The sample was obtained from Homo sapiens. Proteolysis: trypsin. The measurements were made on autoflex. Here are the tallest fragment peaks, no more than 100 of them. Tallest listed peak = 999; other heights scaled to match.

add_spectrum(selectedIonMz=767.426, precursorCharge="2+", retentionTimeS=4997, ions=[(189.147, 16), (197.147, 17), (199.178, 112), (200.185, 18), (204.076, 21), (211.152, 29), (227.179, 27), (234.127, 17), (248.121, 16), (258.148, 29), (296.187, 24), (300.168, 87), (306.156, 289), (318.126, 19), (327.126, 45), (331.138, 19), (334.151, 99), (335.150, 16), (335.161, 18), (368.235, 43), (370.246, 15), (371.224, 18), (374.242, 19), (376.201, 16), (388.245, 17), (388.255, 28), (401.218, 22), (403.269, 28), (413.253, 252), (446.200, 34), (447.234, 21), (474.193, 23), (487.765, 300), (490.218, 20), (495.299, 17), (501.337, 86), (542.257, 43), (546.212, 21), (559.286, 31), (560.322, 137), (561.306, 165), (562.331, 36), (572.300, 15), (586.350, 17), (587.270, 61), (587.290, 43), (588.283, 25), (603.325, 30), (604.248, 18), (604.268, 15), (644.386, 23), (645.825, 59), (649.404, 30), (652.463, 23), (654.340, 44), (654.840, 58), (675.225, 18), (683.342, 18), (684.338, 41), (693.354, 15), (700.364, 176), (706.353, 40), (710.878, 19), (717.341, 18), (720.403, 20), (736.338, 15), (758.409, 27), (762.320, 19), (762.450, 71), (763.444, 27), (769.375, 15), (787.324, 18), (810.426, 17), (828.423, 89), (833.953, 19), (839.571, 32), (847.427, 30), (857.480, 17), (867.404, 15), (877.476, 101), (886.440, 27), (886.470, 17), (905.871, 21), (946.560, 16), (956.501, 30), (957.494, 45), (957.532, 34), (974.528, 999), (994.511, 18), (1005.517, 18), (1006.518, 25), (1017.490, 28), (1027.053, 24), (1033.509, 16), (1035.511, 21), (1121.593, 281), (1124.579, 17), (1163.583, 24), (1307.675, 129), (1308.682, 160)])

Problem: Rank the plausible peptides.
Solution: IIWFPDNFLIQK
Estimated confidence: very high, 99%

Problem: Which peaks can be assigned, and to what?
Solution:
a2: 199.178
y2-NH3: 258.148
IW internal: 300.168
PDN internal: 327.126
WF internal: 334.151
y3-H2O: 370.246
y3-NH3: 371.224
FLI internal: 374.242
y3: 388.255
b3: 413.253
FPDN internal: 474.193
y8^2: 487.765
y4: 501.337
b4: 560.322
y9^2: 561.306
y10-NH3^2: 645.825
y10^2: 654.340
y10^2 M+1: 654.840
PDNFLI internal: 700.364
y11^2: 710.878
y6: 762.450
y7: 877.476
b7: 886.440
y8-NH3: 957.494
y8: 974.528
a8: 1005.517
b8: 1033.509
y9: 1121.593
y10: 1307.675
y10 M+1: 1308.682

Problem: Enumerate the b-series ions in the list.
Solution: b3, b4, b7 and b8.

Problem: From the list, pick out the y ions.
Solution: y3, y4, y6, y7, y8, y9, y10 and y11.

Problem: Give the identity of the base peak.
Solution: m/z 974.528: y8, the last 8 residues (PDNFLIQK), charge 1+.

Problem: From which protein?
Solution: WASH complex subunit 4 (WASHC4, Q2M389), residues 356 to 367.